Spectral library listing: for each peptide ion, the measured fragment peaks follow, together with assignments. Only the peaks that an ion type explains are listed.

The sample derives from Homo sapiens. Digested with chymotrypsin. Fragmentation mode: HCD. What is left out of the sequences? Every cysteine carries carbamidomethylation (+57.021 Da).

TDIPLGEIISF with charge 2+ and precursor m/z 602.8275
120.081|36 [imm. F]
166.087|66 [y1]
173.129|5 [int. IS-28]
183.150|6 [int. IP-28]
189.087|4 [a2]
199.181|10 [int. II-28]
201.124|13 [int. IS]
211.145|9 [int. IP]
215.140|3 [int. EI-28]
217.082|26 [b2]
227.176|9 [int. II]
235.108|8 [y2-18]
243.134|9 [int. EI]
253.119|100 [y2]
268.166|6 [int. PLG]
300.156|13 [int. LGE]
302.172|4 [a3]
314.208|3 [int. IIS]
330.167|10 [b3]
366.203|6 [y3]
397.209|40 [int. PLGE]
413.240|8 [int. LGEI]
427.220|7 [b4]
479.288|3 [y4]
510.293|46 [int. PLGEI]
540.304|4 [b5]
579.315|3 [b6-18]
597.325|5 [b6]
623.377|28 [int. PLGEII]
698.374|5 [a7]
708.357|11 [b7-18]
726.368|33 [b7]
811.456|7 [a8]
821.439|5 [b8-18]
839.452|37 [b8]
875.487|15 [y8]
952.538|4 [b9]
Assignment confidence: 0.99

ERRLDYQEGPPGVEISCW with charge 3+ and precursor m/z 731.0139
159.092|11 [imm. W]
205.098|23 [y1]
220.076|3 [int. SC-28]
248.071|21 [int. SC]
335.687|1 [b5^2]
347.119|8 [y2-18]
365.130|30 [y2]
452.162|8 [y3]
480.248|1 [int. PPGVE]
481.249|2 [b7^2]
545.770|4 [b8^2]
565.247|2 [y4]
574.281|5 [b9^2]
622.808|4 [b10^2]
670.366|8 [b5]
699.845|18 [b12^2]
740.872|1 [b13-17^2]
749.380|31 [b13^2]
804.896|4 [b14-18^2]
805.396|5 [b14-17^2]
813.901|100 [b14^2]
861.438|2 [b15-18^2]
870.444|30 [b15^2]
904.954|29 [b16-18^2]
913.960|35 [b16^2]
947.433|1 [y8]
984.970|6 [b17-18^2]
985.469|8 [b17-17^2]
993.975|34 [b17^2]
1044.487|2 [y9]
1073.509|1 [b8-17]
1090.532|4 [b8]
1130.529|2 [b9-17]
1147.554|1 [b9]
Assignment confidence: 0.99

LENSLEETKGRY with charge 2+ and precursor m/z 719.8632
201.124|9 [int. SL]
202.083|8 [int. NS]
215.140|39 [a2]
243.135|45 [b2]
244.093|5 [int. EN]
297.157|5 [int. NSL-18]
315.167|6 [int. NSL]
357.178|12 [b3]
395.205|30 [y3]
416.216|5 [a4]
426.200|17 [b4-18]
444.210|21 [b4]
498.263|6 [y8^2]
523.300|15 [y4]
529.300|8 [a5]
539.284|5 [b5-18]
541.779|15 [y9^2]
557.295|5 [b5]
589.795|9 [y10-18^2]
590.290|11 [y10-17^2]
598.801|74 [y10^2]
624.348|35 [y5]
629.327|13 [b11^2]
654.317|14 [y11-18^2]
663.322|34 [y11^2]
710.859|18 [precursor-18^2]
711.355|25 [precursor-17^2]
735.380|5 [y6-18]
753.391|51 [y6]
864.423|10 [y7-18]
865.416|5 [y7-17]
882.434|100 [y7]
995.518|46 [y8]
1064.540|5 [y9-18]
1082.551|40 [y9]
1178.583|4 [y10-18]
1179.570|10 [y10-17]
1196.594|62 [y10]
1325.637|7 [y11]
Assignment confidence: 0.99